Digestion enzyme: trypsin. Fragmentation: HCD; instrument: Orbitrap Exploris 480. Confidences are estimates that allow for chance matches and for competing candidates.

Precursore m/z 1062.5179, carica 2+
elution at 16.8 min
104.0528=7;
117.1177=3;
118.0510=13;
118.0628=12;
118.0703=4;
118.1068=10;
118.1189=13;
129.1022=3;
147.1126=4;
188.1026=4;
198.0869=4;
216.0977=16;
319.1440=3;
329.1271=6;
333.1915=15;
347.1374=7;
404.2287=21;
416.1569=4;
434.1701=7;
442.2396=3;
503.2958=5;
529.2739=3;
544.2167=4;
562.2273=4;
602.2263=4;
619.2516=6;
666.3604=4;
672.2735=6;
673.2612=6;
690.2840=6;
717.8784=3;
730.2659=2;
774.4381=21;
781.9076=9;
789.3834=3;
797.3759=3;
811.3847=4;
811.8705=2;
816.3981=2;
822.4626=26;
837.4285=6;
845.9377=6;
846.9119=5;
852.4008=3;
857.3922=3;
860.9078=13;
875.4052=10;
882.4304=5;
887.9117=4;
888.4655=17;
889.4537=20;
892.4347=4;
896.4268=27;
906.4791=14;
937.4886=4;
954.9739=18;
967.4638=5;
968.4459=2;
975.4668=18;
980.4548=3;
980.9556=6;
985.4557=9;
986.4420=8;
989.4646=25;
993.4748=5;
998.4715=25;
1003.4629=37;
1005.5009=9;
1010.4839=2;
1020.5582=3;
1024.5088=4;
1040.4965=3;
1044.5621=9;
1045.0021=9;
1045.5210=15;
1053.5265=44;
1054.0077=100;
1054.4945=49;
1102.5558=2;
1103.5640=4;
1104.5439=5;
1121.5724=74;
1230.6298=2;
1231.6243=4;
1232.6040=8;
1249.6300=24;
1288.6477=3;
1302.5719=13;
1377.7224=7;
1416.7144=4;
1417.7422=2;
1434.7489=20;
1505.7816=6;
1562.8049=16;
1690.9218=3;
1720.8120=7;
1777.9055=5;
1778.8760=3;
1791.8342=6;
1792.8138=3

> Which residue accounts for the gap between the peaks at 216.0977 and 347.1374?
The gap is 131.0397, which matches methionine (M), residue mass 131.0405.

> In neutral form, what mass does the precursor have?
Mass (neutral) 2123.021 Da, computed as (m/z − 1.00728) × 2.

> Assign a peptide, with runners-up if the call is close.
1) NTMSQGAGKQPSDRYVAWK - 99%

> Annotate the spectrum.
104.0528 (Imm-M); 129.1022 (y1-18); 147.1126 (y1); 188.1026 (a2); 198.0869 (b2-18); 216.0977 (b2); 319.1440 (a3); 329.1271 (b3-18); 333.1915 (y2); 347.1374 (b3); 404.2287 (y3); 416.1569 (b4-18); 434.1701 (b4); 503.2958 (y4); 544.2167 (b5-18); 562.2273 (b5); 602.2263 (b6-17); 619.2516 (b6); 666.3604 (y5); 672.2735 (b7-18); 673.2612 (b7-17); 690.2840 (b7); 717.8784 (y12^2+); 781.9076 (y14^2+); 822.4626 (y6); 837.4285 (y15-17^2+); 845.9377 (y15^2+); 852.4008 (b16-17^2+); 857.3922 (b9-18); 860.9078 (b16^2+); 875.4052 (b9); 887.9117 (b17-17^2+); 889.4537 (y16^2+); 896.4268 (b17^2+); 937.4886 (y7); 954.9739 (y17^2+); 975.4668 (a10); 980.4548 (b18-18^2+); 980.9556 (b18-17^2+); 985.4557 (b10-18); 986.4420 (b10-17); 989.4646 (b18^2+); 1003.4629 (b10); 1005.5009 (y18^2+); 1024.5088 (y8); 1054.0077 (precursor-17^2+); 1103.5640 (y9-18); 1104.5439 (y9-17); 1121.5724 (y9); 1231.6243 (y10-18); 1232.6040 (y10-17); 1249.6300 (y10); 1302.5719 (b13); 1377.7224 (y11); 1434.7489 (y12); 1505.7816 (y13); 1562.8049 (y14); 1720.8120 (b16); 1777.9055 (y16); 1791.8342 (b17)

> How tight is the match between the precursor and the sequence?
m/z (calc) = 1062.5182; error = -0.3 ppm.